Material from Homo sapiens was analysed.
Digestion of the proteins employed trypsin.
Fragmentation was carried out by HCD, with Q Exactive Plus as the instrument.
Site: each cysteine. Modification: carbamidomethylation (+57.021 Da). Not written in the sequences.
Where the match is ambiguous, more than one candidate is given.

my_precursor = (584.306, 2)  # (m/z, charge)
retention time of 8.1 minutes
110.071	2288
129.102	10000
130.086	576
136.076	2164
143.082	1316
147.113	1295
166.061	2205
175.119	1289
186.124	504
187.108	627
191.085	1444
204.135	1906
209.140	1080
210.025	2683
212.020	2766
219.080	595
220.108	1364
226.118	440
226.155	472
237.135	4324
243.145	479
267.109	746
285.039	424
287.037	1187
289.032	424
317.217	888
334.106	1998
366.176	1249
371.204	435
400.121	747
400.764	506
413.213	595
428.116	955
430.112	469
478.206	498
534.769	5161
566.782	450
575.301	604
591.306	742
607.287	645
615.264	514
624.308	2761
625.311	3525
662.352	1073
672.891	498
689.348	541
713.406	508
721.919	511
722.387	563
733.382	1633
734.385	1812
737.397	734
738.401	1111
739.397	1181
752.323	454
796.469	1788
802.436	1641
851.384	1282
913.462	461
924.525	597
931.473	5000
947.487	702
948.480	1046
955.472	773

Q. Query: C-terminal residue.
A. The residue is lysine (K).

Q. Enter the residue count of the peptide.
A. Its length is 10 residues.

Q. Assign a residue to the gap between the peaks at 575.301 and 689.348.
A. With a residue mass of 114.043, asparagine (N) matches the gap of 114.047.

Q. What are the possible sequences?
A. VHELNEEIGK 99%

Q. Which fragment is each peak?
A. 110.071 (Imm-H); 129.102 (y1-H2O); 130.086 (y1-NH3); 147.113 (y1); 186.124 (y2-H2O); 187.108 (y2-NH3); 204.135 (y2); 209.140 (a2); 237.135 (b2); 317.217 (y3); 366.176 (b3); 534.769 (y9++); 575.301 (y5); 689.348 (y6); 802.436 (y7); 851.384 (b7); 913.462 (y8-H2O); 931.473 (y8)

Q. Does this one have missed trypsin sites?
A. Missed cleavages: none.

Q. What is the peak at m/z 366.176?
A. m/z 366.176 is identified as b3, representing the first 3 residues (VHE), charge 1+.